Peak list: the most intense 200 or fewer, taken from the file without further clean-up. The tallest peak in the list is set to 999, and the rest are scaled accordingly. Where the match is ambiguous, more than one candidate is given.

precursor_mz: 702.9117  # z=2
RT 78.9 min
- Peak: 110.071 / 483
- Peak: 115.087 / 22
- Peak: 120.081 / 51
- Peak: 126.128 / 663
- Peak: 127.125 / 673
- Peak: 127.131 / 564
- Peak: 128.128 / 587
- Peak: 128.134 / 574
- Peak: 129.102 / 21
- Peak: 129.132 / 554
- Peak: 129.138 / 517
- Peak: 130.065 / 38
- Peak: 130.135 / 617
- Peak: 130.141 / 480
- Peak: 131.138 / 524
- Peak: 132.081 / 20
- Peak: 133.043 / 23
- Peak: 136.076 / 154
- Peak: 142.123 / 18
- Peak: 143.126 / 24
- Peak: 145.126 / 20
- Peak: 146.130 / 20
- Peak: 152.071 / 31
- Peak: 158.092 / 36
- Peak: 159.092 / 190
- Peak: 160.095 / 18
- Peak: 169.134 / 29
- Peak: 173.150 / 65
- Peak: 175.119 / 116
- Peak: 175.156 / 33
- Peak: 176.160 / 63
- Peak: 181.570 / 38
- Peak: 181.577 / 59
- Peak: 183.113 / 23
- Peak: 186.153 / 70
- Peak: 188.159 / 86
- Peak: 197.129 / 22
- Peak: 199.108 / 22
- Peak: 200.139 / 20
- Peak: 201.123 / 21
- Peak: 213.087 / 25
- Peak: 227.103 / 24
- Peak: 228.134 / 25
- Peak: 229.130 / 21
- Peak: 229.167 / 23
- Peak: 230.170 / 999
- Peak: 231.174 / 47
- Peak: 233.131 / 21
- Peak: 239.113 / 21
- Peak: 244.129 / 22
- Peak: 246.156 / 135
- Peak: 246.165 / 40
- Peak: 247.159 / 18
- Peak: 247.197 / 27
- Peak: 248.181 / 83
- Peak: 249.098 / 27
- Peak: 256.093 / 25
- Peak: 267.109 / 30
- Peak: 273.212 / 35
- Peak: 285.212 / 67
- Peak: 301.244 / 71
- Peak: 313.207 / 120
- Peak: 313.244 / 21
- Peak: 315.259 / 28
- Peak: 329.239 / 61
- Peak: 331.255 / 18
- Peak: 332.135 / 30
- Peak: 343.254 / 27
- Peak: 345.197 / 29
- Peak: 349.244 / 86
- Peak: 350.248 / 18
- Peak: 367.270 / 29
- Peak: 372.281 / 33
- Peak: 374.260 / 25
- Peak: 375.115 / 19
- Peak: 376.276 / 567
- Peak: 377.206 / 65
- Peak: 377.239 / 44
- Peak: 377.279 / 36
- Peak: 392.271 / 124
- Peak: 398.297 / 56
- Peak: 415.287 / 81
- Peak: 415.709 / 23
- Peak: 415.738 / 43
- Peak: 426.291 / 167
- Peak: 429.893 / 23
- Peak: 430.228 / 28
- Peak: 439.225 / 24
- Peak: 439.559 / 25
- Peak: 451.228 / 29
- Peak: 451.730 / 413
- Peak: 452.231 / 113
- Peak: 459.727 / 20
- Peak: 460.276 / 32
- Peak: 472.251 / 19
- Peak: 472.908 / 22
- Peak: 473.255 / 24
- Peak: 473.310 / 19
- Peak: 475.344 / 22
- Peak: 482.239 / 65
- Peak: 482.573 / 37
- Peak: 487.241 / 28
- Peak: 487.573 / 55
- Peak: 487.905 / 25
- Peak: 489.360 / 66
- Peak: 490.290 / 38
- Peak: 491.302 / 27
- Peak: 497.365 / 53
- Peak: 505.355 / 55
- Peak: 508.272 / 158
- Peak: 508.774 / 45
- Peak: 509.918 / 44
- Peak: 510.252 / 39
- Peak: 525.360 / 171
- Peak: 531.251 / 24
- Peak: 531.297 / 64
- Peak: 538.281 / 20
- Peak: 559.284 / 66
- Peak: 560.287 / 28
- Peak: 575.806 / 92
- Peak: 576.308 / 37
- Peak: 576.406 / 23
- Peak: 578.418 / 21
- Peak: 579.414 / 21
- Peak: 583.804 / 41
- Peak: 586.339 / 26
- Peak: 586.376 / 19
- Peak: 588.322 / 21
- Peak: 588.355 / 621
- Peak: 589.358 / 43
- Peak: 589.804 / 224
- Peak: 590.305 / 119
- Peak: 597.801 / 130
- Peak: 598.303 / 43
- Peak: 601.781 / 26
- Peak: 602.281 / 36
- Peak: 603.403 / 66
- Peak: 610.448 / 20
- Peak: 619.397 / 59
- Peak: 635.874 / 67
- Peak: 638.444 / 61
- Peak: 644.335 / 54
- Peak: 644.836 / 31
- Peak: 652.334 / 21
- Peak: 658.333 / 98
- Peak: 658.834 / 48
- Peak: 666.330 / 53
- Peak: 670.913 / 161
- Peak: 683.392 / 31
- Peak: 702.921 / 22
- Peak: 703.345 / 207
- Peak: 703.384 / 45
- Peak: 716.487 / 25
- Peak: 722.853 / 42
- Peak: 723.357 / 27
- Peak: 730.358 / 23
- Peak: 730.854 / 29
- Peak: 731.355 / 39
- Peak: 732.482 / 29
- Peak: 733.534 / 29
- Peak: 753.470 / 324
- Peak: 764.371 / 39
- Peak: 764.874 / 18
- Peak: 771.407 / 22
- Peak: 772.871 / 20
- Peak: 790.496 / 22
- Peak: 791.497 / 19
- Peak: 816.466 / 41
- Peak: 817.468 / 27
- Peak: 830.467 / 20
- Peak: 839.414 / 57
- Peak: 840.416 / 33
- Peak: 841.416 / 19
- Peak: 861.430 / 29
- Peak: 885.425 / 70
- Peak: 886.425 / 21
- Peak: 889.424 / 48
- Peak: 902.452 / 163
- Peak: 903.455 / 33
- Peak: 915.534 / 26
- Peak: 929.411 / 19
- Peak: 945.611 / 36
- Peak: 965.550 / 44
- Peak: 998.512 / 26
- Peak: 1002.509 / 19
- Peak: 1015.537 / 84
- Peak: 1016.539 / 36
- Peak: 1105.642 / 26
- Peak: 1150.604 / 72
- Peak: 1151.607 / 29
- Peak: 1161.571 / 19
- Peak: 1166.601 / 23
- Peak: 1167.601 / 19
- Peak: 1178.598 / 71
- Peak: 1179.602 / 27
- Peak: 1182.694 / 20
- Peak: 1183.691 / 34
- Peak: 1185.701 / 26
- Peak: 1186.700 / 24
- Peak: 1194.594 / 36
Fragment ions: 376.276 = y1; 491.302 = y2; 588.355 = y3; 816.466 = y5; 915.534 = y6; 377.206 = b1; 490.290 = b2; 426.291 = b2-CH4SO; 525.360 = b3-CH4SO; 638.444 = b4-CH4SO; 753.470 = b5-CH4SO; 965.550 = b7-CH4SO; 670.913 = parent-CH4SO^2+; 230.170 = tag ion; 126.128 = reporter; 127.125 = reporter; 127.131 = reporter; 128.128 = reporter; 128.134 = reporter; 129.132 = reporter; 129.138 = reporter; 130.135 = reporter; 130.141 = reporter; 131.138 = reporter; 231.174 = tag ion M+1; 377.279 = y1 M+1; 589.358 = y3 M+1; 817.468 = y5 M+1
Rank 1: [TMT6plex]-M[Oxidation]LVIDPDK[TMT6plex] (90%)
Modifications: a TMT 6/10/11-plex tag on the N-terminus, oxidation on M1 and a TMT 6/10/11-plex tag on K8
Bonds covered: 6 of 7
Protein's organism: Mus musculus

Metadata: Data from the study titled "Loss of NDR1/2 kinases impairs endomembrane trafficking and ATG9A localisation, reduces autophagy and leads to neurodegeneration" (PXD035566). This sample is of Mus musculus origin. For digestion, trypsin was used. Acquired on Orbitrap Eclipse with HCD.